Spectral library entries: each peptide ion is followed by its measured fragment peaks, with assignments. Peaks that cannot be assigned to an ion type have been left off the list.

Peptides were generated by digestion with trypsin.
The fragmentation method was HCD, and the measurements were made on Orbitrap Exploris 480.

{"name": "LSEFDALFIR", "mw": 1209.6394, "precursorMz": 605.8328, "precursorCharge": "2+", "peaks": [[102.056, 274, "imm E"], [120.082, 448, "imm F"], [173.130, 450, "a2"], [175.120, 420, "y1"], [183.114, 321, "b2-18"], [201.125, 445, "b2"], [217.084, 213, "internal SE"], [288.205, 135, "y2"], [312.158, 262, "b3-18"], [330.167, 191, "b3"], [435.274, 421, "y3"], [548.360, 307, "y4"], [619.401, 803, "y5"], [734.424, 999, "y6"], [881.497, 926, "y7"], [1010.544, 759, "y8"], [1097.574, 835, "y9"]]}
Assignment confidence: 99%